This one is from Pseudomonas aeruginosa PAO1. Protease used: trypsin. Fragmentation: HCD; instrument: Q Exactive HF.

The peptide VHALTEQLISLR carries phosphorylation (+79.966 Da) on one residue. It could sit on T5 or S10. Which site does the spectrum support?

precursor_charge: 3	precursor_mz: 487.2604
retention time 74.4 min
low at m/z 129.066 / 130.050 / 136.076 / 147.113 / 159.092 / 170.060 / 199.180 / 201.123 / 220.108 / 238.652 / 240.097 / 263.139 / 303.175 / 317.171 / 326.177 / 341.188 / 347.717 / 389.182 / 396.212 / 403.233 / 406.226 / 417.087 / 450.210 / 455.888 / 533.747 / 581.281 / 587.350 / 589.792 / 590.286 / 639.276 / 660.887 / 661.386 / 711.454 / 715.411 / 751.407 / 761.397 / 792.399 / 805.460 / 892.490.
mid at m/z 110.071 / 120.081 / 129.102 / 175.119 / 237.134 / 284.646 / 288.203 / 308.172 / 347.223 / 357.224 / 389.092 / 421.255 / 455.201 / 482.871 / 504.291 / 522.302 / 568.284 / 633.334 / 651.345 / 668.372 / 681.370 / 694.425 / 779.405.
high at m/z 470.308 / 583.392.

VHALTEQLIS[Phospho]LR, with S10 as the site. Modification at S10 explains y3+ at 455.201, b6+ at 651.345 and b7+ at 779.405; modification at T5 does not.

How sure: confident
Peak labels:
110.071 → immonium H
175.119 → y1+
237.134 → b2+
284.646 → y4++
288.203 → y2+
308.172 → b3+
317.171 → b6-H2O++
326.177 → b6++
341.188 → y5++
357.224 → y3-H3PO4+
396.212 → y6-H2O++
421.255 → b4+
455.201 → y3+
470.308 → y4-H3PO4+
504.291 → b5-H2O+
522.302 → b5+
568.284 → y4+
583.392 → y5-H3PO4+
633.334 → b6-H2O+
651.345 → b6+
681.370 → y5+
711.454 → y6-H3PO4+
751.407 → a7+
761.397 → b7-H2O+
779.405 → b7+
792.399 → y6-NH3+
892.490 → b8+